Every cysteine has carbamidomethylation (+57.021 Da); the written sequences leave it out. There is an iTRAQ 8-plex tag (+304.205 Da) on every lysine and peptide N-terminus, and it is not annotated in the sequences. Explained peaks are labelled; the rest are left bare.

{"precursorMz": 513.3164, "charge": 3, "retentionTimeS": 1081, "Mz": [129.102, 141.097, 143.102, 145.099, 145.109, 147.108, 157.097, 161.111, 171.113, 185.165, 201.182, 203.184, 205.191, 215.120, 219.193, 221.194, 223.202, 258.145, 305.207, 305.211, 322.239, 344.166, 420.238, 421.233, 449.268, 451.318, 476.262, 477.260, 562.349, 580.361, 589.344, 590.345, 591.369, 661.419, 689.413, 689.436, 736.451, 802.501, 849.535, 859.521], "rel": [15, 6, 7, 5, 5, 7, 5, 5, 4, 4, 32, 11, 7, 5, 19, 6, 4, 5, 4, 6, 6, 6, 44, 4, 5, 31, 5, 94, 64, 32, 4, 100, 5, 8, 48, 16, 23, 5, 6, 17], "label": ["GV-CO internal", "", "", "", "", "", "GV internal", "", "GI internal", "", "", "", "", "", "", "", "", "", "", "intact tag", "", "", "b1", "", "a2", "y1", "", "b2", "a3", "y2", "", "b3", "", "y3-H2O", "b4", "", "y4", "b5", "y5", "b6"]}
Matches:
1) DGIVLGVEK: very strong
Modified residues: only the fixed ones
Calculated mass: 1536.9337 Da
Mass error: -4.1 ppm
Share of listed intensity explained: 74%
Bond coverage: 8 of 8
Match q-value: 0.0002
Measured neutral mass: 1536.927 Da

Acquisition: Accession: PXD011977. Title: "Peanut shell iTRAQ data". The biological material was derived from Arachis hypogaea. Protein digestion was performed with trypsin. These spectra were measured on TripleTOF 5600.